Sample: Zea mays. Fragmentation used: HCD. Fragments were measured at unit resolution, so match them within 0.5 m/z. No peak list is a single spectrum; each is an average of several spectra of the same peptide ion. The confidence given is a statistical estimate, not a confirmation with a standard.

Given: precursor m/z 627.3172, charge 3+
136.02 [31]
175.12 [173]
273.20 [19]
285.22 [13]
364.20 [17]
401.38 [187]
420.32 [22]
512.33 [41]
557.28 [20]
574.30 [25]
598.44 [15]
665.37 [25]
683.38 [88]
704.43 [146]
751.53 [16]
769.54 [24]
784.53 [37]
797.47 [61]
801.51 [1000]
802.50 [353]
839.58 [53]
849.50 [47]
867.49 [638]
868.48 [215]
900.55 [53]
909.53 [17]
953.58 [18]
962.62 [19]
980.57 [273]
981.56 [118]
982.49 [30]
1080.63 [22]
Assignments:
y1 175.12
y5 704.43
y6 801.51
y6²⁺ 401.38
y7 900.55
b6 683.38
b8 867.49
b9 980.57
y4-NH3 574.30
y6-NH3 784.53
b6-H2O 665.37
b8-H2O 849.50
y6 isotope 802.50
b8 isotope 868.48
b9 isotope 981.56
Ranking:
* IMHDEGLALVPLWDDR (prob. 90%)
Modifications: none; Bond coverage: 6 of 15; Order taken from the database: I1-G6, L7-A8, L12-D15